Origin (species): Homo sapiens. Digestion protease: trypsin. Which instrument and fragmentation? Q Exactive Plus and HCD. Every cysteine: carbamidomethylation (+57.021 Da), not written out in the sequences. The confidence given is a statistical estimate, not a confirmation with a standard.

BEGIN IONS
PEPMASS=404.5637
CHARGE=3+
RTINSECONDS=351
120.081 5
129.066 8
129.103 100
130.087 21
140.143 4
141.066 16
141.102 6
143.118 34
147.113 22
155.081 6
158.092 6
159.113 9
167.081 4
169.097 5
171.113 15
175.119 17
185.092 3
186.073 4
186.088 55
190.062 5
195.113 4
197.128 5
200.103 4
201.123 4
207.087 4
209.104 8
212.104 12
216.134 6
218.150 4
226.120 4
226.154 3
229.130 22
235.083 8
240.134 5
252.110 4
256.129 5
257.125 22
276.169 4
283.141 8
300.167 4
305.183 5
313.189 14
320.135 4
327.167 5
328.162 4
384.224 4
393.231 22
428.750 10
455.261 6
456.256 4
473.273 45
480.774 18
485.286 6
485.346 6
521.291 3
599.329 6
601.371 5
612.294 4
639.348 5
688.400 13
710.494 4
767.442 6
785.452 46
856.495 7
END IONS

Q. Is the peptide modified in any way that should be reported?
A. No, none.

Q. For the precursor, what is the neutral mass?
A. 1210.669 Da, obtained as 3 × (m/z − 1.00728).

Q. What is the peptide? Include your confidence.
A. VAGGAAPSKPASAK (0.99)

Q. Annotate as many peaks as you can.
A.
129.103  y1-H2O
130.087  y1-NH3
143.118  a2
147.113  y1
171.113  b2
186.088  int(AGG)
200.103  int(GAA)
201.123  y2-NH3
218.150  y2
240.134  int(AAP)
256.129  int(APS)
257.125  int(AGGA)
305.183  y3
313.189  int(PSK)
327.167  int(AAPS)
384.224  y8-H2O²⁺
393.231  y8²⁺
428.750  y9²⁺
455.261  y5-H2O
473.273  y5
521.291  y12²⁺
601.371  y6
688.400  y7
767.442  y8-H2O
785.452  y8
856.495  y9